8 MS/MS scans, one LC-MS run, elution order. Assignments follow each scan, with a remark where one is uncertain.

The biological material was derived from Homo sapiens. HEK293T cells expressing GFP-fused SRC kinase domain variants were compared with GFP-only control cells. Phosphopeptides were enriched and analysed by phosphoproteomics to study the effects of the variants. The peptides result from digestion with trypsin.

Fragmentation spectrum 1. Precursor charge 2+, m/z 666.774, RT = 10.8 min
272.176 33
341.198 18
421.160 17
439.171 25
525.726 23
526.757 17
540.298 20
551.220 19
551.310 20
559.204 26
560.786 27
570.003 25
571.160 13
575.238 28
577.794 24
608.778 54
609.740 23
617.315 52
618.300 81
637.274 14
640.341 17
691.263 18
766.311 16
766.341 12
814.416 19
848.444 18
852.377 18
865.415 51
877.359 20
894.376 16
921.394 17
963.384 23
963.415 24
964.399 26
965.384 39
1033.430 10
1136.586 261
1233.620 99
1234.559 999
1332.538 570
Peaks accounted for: y2+ +PR = 272.176, y3+ +S[Phospho] = 439.171, y6+ +REQ = 852.377, b5+ = 637.274, b6+ +E = 766.311, b7+ +Q = 894.376, y3-H3PO4+ = 341.198, y3-H2O+ = 421.160, y7-H3PO4+ = 921.394, y8-H3PO4++ = 525.726, b7-NH3+ = 877.359, parent+ = 1332.538
Sequence: LAES[Phospho]REQS[Phospho]PR [highly likely]
Chemical formula: C47H83N17O24P2
Protein: Phostensin (PPP1R18, Q6NYC8)
Residues: 206-215
Stretches of unproven order: L1-S4, P9-R10

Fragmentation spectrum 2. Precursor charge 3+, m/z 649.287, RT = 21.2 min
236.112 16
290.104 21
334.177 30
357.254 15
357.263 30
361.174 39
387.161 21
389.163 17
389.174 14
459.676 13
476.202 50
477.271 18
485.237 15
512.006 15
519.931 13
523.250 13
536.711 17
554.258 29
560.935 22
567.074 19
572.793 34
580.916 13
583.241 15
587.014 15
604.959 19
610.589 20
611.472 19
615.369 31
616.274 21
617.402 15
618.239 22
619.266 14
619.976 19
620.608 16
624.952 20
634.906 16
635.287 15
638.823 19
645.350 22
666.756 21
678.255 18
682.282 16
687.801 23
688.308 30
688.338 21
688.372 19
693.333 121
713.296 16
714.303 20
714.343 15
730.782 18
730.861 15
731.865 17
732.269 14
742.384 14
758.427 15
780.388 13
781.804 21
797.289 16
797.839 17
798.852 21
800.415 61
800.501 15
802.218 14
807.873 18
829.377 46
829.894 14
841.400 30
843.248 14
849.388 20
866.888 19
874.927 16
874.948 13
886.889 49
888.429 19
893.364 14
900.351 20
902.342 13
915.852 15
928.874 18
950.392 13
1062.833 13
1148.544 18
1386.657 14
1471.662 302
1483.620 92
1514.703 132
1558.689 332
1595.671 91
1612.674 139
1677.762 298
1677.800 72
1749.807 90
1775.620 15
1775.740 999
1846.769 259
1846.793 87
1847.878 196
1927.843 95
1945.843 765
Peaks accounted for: y3+ +PLK = 357.254, y8+ = 800.415, y11++ +SEK = 572.793, y14+ +GS[Phospho]D = 1483.620, y15+ +E = 1612.674, y16+ +Y = 1775.740, y17+ +A = 1846.769, b3+ +VAY = 334.177, b12++ = 666.756, b14++ +GA = 730.782, y14-H3PO4++ = 693.333, y15-H3PO4+ = 1514.703, y15-NH3+ = 1595.671, y15-H2O++ = 797.839, y16-H3PO4+ = 1677.762, parent+ = 1945.843
Sequence: VAYEGS[Phospho]DSEKGEGAEPLK [highly likely] or VAYEGSDS[Phospho]EKGEGAEPLK [less likely]
Localization is not certain.
Chemical formula: C79H125N20O35P
Protein: Endonuclease III-like protein 1 (NTHL1, P78549)
Residues: 58-75
Stretches of unproven order: G5-D7, S8-K10, G11-E12, G13-A14, P16-K18

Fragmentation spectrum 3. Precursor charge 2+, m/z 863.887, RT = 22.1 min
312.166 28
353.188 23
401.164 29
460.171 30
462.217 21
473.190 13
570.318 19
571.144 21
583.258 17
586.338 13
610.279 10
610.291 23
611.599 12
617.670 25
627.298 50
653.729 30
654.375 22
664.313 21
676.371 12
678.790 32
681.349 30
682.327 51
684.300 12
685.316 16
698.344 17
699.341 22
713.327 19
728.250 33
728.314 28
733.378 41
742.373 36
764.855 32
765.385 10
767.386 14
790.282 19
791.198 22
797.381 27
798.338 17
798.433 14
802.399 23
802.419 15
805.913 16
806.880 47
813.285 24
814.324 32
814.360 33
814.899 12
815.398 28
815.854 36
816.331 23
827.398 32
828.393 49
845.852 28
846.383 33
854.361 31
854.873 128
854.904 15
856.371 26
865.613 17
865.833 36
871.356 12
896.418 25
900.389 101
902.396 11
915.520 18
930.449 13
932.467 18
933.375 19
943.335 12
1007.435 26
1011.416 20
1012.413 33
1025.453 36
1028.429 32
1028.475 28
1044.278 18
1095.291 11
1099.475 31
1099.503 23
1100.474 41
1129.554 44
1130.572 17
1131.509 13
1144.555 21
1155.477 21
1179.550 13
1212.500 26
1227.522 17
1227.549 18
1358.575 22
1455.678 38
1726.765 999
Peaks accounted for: y5+ = 583.258, y6+ +T = 684.300, y8+ +SE = 900.389, y9+ +Q = 1028.429, y10+ +A = 1099.475, y11+ +Q = 1227.549, y12++ +E = 678.790, y13++ +V = 728.314, b7+ = 699.341, b8+ +Q = 827.398, y6-H3PO4+ = 586.338, y8-H3PO4+ = 802.399, y9-H3PO4+ = 930.449, y9-NH3+ = 1011.416, y11-H3PO4+ = 1129.554, b4-H2O+ = 353.188, b6-H2O+ = 610.279, b9-H2O+ = 896.418, b10-H2O+ = 1025.453, parent-H3PO4++ = 814.899, parent-H2O++ = 854.873, parent+ = 1726.765, y10+ isotope = 1100.474
Sequence: EAAVEQAQSETS[Phospho]LGAR [more likely than not] or EAAVEQAQS[Phospho]ETSLGAR [less likely] or EAAVEQAQSET[Phospho]SLGAR [less likely]
Localization is not certain.
Protein: Isoform C of DnaJ homolog subfamily B member 6 (DNAJB6, O75190-3)
Residues: 304-319

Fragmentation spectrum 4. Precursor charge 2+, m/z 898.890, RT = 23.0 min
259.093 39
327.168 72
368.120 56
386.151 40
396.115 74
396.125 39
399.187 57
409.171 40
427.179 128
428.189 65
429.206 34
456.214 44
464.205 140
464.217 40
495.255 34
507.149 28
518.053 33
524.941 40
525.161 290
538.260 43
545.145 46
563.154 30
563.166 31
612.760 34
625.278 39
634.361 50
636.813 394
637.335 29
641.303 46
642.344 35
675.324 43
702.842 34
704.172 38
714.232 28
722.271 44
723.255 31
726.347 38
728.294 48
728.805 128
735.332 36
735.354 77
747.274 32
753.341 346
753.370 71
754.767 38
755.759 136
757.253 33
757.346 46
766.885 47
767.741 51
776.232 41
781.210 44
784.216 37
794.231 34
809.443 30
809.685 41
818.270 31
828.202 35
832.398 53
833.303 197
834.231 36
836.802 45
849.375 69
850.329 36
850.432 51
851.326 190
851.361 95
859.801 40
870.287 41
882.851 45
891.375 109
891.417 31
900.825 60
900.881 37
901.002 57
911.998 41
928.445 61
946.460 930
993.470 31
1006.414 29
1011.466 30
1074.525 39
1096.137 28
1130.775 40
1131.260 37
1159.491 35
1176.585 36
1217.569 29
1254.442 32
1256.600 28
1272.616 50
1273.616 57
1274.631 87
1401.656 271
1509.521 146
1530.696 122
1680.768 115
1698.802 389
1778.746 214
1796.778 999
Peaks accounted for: y4+ = 464.205, y7+ +TGL = 735.354, y10+ +PGG = 946.460, y11+ +Q = 1074.525, y13+ +PT = 1272.616, y13++ = 636.813, y14+ +E = 1401.656, y15+ +E = 1530.696, b3+ +S[Phospho]VE = 396.115, b4+ +E = 525.161, b6+ +PT = 723.255, b7+ +Q = 851.326, y10-H2O+ = 928.445, y15-NH3++ = 757.346, b4-H3PO4+ = 427.179, b4-H2O+ = 507.149, b6-H3PO4+ = 625.278, b7-H3PO4+ = 753.341, b7-H2O+ = 833.303, a3+ = 368.120, internal PTQ = 327.168, internal PTQPGG = 538.260, y13+ isotope = 1273.616
Sequence: S[Phospho]VEEPTQPGGTGLSDSR [highly likely]
Chemical formula: C69H114N21O33P
Protein: Kinesin light chain 2 (KLC2, Q9H0B6)
Residues: 589-605
Stretches of unproven order: S1-V2, P5-T6, P8-G10, T11-L13, S14-R17

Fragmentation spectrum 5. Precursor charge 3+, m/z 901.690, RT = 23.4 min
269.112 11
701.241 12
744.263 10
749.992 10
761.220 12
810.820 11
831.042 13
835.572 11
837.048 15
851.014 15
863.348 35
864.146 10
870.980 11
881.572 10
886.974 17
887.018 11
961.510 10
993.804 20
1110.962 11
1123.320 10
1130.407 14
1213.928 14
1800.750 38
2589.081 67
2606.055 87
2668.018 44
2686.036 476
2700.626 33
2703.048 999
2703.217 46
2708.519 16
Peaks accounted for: y8+ = 961.510, b16++ = 993.804, b12-H3PO4++ = 701.241, b20-NH3++ = 1213.928, parent+ = 2703.048
Sequence: QNGS[Phospho]NDSDRY[Phospho]SDNEEDSKIELK [less likely] or QNGS[Phospho]NDSDRYS[Phospho]DNEEDSKIELK [less likely] or QNGSNDSDRY[Phospho]S[Phospho]DNEEDSKIELK [less likely] or QNGSNDS[Phospho]DRY[Phospho]SDNEEDSKIELK [less likely]
Localization is not certain.

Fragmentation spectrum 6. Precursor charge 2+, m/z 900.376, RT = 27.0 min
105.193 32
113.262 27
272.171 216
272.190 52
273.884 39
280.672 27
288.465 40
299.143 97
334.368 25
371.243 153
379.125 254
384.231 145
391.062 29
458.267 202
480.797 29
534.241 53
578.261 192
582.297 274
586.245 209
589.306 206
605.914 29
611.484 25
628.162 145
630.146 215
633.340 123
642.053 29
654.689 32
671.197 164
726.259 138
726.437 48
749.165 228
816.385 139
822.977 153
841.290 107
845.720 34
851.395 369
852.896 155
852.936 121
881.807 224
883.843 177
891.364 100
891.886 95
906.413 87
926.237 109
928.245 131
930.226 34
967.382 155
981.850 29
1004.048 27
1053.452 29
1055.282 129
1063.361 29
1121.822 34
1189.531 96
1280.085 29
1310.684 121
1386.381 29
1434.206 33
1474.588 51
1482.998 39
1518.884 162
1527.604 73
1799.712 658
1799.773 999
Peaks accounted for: y2+ +PR = 272.171, y3+ +V = 371.243, y4+ +S = 458.267, y5+ +M = 589.306, b4+ = 384.231, b9+ = 967.382, y11-H3PO4+ = 1189.531, b6-H3PO4+ = 582.297, parent-H3PO4++ = 851.395, parent-H2O++ = 891.364
Sequence: LAAQES[Phospho]SEAEDMSVPR [more likely than not] or LAAQESS[Phospho]EAEDMSVPR [less likely]
Localization is not certain.
Protein: WASH complex subunit 2C (WASHC2C, Q9Y4E1)
Residues: 1048-1063

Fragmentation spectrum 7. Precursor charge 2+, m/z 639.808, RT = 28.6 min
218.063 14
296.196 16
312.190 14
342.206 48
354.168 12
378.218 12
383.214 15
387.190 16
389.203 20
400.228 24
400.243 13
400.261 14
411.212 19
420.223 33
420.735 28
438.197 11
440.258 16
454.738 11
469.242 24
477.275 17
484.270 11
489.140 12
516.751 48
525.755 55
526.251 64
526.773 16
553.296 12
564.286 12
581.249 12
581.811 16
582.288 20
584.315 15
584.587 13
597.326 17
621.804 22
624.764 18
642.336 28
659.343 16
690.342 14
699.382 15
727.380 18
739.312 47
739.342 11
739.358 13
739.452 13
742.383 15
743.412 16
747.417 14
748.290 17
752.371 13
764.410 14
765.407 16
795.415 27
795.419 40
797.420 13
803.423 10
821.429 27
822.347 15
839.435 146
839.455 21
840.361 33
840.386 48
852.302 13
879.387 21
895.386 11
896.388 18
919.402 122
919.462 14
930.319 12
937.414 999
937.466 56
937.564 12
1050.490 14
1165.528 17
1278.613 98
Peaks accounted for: y3+ +PQR = 400.228, y4+ +T[Phospho] = 581.249, y6+ +GT = 739.312, y7+ +T = 840.361, y8+ +P = 937.414, y9+ +I = 1050.490, y9++ = 525.755, y10+ +D = 1165.528, b3+ +LDI = 342.206, b6+ +PTG = 597.326, b8+ +TT[Phospho] = 879.387, y5-H3PO4+ = 584.315, y7-H3PO4+ = 742.383, y7-H2O+ = 822.347, y8-H3PO4+ = 839.435, y8-H2O+ = 919.402, y8-H3PO4++ = 420.223, y9-H2O++ = 516.751, parent+ = 1278.613, internal IPT = 312.190
Sequence: LDIPTGTT[Phospho]PQR [highly likely] or LDIPTGT[Phospho]TPQR [less likely]
Localization is not certain.
Chemical formula: C51H88N15O21P
Protein: Kinesin-like protein KIF11 (KIF11, P52732)
Residues: 919-929
Stretches of unproven order: P9-R11

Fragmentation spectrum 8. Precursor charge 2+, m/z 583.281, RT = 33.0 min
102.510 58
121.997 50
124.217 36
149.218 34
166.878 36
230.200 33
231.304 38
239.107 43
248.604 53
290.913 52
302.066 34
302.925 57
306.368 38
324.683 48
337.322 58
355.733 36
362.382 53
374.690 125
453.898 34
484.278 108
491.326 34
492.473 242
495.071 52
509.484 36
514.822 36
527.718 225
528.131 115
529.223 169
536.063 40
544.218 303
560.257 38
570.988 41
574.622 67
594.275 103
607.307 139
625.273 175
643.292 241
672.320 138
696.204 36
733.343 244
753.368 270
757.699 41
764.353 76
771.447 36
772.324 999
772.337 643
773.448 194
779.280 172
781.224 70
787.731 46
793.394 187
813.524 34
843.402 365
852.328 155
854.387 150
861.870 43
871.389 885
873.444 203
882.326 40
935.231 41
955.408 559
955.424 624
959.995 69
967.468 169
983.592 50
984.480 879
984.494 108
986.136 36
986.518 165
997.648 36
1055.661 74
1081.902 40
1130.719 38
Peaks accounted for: b5+ = 643.292, b6+ +E = 772.324, b7+ +V = 871.389, b8+ +I = 984.480, b5-H2O+ = 625.273, b8-NH3+ = 967.468, a7+ = 843.402
Sequence: KATVY[Phospho]EVIY [more likely than not]